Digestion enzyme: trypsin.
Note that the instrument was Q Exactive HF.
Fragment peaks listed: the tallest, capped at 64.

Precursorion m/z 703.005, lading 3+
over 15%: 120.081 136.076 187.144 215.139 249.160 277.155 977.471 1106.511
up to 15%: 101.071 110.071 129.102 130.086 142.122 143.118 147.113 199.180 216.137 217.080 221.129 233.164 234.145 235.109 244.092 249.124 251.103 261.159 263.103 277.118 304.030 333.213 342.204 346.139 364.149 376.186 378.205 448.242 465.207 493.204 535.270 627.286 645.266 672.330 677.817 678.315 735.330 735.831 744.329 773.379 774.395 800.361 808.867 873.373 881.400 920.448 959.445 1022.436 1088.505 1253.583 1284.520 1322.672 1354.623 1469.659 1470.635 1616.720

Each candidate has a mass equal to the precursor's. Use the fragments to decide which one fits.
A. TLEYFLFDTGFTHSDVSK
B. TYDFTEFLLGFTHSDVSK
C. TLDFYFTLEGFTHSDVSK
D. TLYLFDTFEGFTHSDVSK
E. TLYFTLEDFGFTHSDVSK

Best fit: D

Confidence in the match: 99%
Annotated peaks:
ion	m/z
y(1)	147.113
y(2)	234.145
y(3)	333.213
y(4)	448.242
y(5)	535.270
y(6)	672.330
y(7)	773.379
y(8)	920.448
y(9)	977.471
y(10)	1106.511
y(11)	1253.583
y(11)++	627.286
y(12)	1354.623
y(12)++	677.817
y(13)	1469.659
y(13)++	735.330
y(14)	1616.720
y(14)++	808.867
b(2)	215.139
b(3)	378.205
y(1)-H2O	129.102
y(1)-NH3	130.086
y(2)-H2O	216.137
y(10)-H2O	1088.505
y(14)-NH3++	800.361
a(2)	187.144
internal DT	217.080
internal TF-CO	221.129
internal LF-CO	233.164
internal FD-CO	235.109
internal TF	249.124
internal LY-CO	249.160
internal LF	261.159
internal FD	263.103
internal FE	277.118
internal LY	277.155
internal FDT-H2O	346.139
internal FDT	364.149
internal LFD	376.186
immonium H	110.071
immonium F	120.081
immonium Y	136.076
y(12)++ isotope	678.315
y(13)++ isotope	735.831